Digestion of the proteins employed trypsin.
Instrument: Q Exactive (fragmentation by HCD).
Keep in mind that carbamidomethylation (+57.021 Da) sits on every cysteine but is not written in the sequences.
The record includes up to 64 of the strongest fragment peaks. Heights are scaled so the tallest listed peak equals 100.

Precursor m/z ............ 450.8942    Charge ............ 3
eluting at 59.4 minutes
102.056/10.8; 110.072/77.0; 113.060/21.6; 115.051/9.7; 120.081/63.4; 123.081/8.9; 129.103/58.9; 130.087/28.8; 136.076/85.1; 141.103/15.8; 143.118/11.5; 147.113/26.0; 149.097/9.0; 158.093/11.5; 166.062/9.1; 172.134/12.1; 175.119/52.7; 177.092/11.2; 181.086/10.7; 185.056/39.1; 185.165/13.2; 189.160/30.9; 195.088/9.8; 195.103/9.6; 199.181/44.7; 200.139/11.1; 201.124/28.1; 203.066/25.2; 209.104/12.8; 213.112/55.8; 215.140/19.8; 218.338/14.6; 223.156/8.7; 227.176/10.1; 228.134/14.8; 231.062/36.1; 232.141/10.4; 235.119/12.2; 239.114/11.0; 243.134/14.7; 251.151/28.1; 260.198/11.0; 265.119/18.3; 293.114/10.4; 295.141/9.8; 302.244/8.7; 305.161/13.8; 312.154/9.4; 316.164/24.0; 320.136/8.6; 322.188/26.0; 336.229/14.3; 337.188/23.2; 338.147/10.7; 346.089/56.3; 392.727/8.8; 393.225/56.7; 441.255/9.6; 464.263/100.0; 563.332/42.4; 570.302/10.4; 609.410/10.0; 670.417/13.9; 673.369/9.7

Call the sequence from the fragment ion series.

The precursor ion at m/z 450.8942 carries charge 3+, so its neutral mass is 1349.661 Da.

The y series goes from the C-terminus, and its starting value is water plus a proton (19.018):
y1 175.119: +156.101 = R
y2 322.188: +147.069 = F
y3 393.225: +71.037 = A
y4 464.263: +71.038 = A
y5 563.332: +99.069 = V
From the final y ion to the full peptide (MH+): 787.34 = a gap, not read here

With a proton (1.007) as the starting point, the b ladder from the N-terminus reads:
b2 231.062: +230.055 = possibly D + D
b3 346.089: +115.027 = D

The complement of y 563.332 lies 442.25 from b 346.089: a gap, not read here

Result: {230.055}D{442.25}VAAFR, incomplete where a mass is shown.

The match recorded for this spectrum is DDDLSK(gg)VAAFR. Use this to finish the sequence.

The gap of 230.055 is DD, calculated 230.054.
The gap of 442.25 is LSK(gg), calculated 442.254.
Calculated mass 1349.658 Da; observed 1349.661 Da.

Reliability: confident
Fragment assignments:
imm. F: 120.08
y1-17: 158.09
y1: 175.12
a2: 203.07
b2: 231.06
y2-17: 305.16
y2: 322.19
b3: 346.09
y3: 393.23
y4: 464.26
y5: 563.33